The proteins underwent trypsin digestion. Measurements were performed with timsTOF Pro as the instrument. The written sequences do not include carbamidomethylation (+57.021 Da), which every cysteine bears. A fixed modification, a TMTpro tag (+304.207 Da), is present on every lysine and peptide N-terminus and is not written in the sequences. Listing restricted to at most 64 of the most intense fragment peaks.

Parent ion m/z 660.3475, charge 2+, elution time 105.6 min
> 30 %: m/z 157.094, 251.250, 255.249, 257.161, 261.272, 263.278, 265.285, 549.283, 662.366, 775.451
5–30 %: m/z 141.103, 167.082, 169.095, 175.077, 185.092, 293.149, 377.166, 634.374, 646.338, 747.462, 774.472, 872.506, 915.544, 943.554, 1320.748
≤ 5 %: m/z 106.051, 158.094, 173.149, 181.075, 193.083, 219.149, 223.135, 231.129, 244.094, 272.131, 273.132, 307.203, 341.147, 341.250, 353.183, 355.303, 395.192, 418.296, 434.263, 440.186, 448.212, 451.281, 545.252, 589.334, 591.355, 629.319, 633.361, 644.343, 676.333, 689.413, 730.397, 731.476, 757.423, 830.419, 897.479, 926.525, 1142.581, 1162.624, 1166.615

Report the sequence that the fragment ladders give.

With m/z 660.3475 and charge 2+, the precursor has a neutral mass of 1318.680 Da.

y series, C-terminal residue first, counted from water plus a proton (19.018):
y1 106.051: +87.033 = S
y2 193.083: +87.032 = S
y4 377.166: +184.083 = perhaps P + S (order unknown)
y5 448.212: +71.046 = A
y6 545.252: +97.040 = P
Difference between MH+ and the last y ion: 774.44 = an unassigned stretch

b series, N-terminal end first, starting from the mass of a proton (1.007):
b1 434.263: +433.256 = E with the terminal +304.21
b2 549.283: +115.020 = D
b3 662.366: +113.083 = L/I
b4 775.451: +113.085 = L/I
b5 872.506: +97.055 = P
b6 943.554: +71.048 = A

Reading, N- to C-terminus: EDLLPA(184.083 Da)SS (unresolved stretches are given as masses). L is written for L/I.

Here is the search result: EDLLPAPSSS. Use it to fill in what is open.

184.083 Da is PS, whose residues add up to 184.085.
Total: 1318.694 Da calculated, 1318.680 Da from the precursor.

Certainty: good
Peak assignments:
y1+: 106.051
y2+: 193.083
internal PAPS: 353.183
y4+: 377.166
b1+: 434.263
y5+: 448.212
y6+: 545.252
b2+: 549.283
a3+: 634.374
b3+: 662.366
a4+: 747.462
b4+: 775.451
b5+: 872.506
a6+: 915.544
b6+: 943.554